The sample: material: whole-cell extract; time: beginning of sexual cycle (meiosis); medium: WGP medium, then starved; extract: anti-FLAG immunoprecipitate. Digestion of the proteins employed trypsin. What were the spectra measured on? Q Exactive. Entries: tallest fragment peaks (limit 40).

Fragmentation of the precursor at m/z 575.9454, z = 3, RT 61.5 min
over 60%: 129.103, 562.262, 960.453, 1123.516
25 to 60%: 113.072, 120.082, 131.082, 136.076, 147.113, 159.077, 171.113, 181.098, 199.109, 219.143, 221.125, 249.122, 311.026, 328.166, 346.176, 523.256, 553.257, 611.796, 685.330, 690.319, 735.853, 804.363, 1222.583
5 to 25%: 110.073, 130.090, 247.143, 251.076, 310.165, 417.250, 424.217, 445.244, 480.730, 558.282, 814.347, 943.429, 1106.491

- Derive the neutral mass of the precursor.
  With 1.00728 as the proton mass, (m/z − 1.00728) × 3 = 1724.814 Da.

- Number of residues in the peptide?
  Its length is 15 residues.

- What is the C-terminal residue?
  Lysine (K).

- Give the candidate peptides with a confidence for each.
  GTPTFVYGVNHENYK
Posterior probability: 0.99
Competing matches: none close

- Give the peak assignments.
  y9 1123.516, y9^2 562.262, y8 960.453, y1-18 129.103, immonium Y 136.076, int. TP-28 171.113, a2 131.082, y6 804.363, int. TF 249.122, int. TP 199.109, y10^2 611.796, immonium F 120.082, y11^2 685.330, y12^2 735.853, b2 159.077, int. TP-18 181.098, y4 553.257, int. PTF-18 328.166, y10 1222.583, y1 147.113, y5 690.319, int. PTF 346.176, y13^3 523.256, y8^2 480.730, y9-17 1106.491, int. FV 247.143, immonium H 110.073, y8-17 943.429, y3 424.217, int. PTFV 445.244